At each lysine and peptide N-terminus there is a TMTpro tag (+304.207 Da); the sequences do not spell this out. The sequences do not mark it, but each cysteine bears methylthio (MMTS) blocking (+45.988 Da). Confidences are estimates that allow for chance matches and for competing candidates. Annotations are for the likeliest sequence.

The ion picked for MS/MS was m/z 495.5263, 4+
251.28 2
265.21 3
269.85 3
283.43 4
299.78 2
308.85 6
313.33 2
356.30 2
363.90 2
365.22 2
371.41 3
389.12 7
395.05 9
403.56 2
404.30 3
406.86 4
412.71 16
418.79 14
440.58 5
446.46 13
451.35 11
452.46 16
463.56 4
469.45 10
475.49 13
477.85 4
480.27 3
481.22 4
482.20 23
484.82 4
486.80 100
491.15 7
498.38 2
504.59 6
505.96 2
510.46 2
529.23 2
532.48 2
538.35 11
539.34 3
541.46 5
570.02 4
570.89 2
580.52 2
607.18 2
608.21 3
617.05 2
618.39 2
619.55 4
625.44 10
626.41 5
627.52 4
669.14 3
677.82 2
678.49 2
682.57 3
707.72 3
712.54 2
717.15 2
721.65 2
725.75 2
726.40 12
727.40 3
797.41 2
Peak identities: y1 451.35 | y2 538.35 | y3 625.44 | y4 726.40 | y10^2 682.57 | b8^3 395.05 | b9^3 418.79 | b10^3 452.46 | y2 iso1 539.34 | y3 iso1 626.41 | y4 iso1 727.40
Sequences that fit:
* SHSLSQHTATSSK	99%
PTMs: only the fixed ones | Chemical formula: C71[13C]14H141N21[15N]4O28 | Calculated mass: 1978.0729 Da | Share of listed intensity explained: 23% | Protein match: Nuclear pore complex protein Nup153 (NUP153, P49790) | Taxon: Homo sapiens | Order taken from the database: S1-S3, L4-T8

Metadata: Species sampled: Homo sapiens. Conditions of this sample: strain: neuroblastoma cell line expressing inducible ALK-BirA*; material: cells; extract: streptavidin pull-down of biotinylated proteins. Proteins were cut into peptides with trypsin. The fragmentation method was CID, and the measurements were made on Orbitrap Fusion Lumos. Fragments were measured at unit resolution, so match them within 0.5 m/z.